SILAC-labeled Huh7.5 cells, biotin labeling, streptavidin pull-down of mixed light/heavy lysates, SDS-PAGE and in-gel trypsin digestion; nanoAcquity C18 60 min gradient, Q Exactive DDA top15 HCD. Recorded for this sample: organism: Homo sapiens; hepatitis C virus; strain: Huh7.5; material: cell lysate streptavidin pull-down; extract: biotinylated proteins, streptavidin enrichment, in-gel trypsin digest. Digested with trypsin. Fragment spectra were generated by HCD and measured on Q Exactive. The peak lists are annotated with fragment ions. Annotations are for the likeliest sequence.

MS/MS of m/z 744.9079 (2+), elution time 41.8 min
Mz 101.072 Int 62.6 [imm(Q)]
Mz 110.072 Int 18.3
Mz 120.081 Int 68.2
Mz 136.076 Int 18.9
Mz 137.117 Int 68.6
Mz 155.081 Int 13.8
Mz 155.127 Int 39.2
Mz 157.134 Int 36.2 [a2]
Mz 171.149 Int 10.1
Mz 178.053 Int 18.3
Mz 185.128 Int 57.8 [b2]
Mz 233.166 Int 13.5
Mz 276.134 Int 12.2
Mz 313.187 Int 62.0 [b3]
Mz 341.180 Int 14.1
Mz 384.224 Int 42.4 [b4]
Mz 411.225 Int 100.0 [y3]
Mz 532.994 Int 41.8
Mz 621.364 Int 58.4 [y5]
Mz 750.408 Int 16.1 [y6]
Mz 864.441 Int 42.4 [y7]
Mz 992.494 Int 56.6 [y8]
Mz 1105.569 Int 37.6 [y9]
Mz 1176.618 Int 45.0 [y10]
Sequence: ALQALQNEPIPER[+10.0083], 99%
PTMs: a heavy SILAC label on R13 | Elemental formula: C58[13C]6H107N15[15N]4O21 | Calculated mass: 1487.7972 Da | Share of listed intensity explained: 65% | Bond coverage: 8 of 12 | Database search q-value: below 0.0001